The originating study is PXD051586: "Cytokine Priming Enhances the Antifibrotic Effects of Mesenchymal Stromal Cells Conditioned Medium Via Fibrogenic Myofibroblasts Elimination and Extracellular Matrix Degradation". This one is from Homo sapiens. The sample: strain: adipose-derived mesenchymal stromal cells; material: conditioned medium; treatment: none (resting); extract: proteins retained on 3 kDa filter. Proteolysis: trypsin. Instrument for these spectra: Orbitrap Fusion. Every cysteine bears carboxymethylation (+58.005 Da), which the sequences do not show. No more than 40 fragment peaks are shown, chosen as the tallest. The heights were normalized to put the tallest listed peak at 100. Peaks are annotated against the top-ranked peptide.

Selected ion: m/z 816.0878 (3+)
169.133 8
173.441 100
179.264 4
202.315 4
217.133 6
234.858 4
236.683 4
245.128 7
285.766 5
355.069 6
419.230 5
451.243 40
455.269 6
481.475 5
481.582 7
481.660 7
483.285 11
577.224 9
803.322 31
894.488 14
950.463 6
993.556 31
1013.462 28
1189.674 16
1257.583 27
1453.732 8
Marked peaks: 217.133 internal PF-CO; 245.128 internal PF; 419.230 b8++; 455.269 internal PFPI; 577.224 y5; 803.322 y7; 894.488 b9; 993.556 b10; 1013.462 y9; 1189.674 b12; 1257.583 y11
First choice: AVVHGILM[+15.9949]GVPVPFPIPEPDGCK
Probability correct: 0.90
Alternatives: n/a
Calculated mass: 2445.2436 Da; Species: Homo sapiens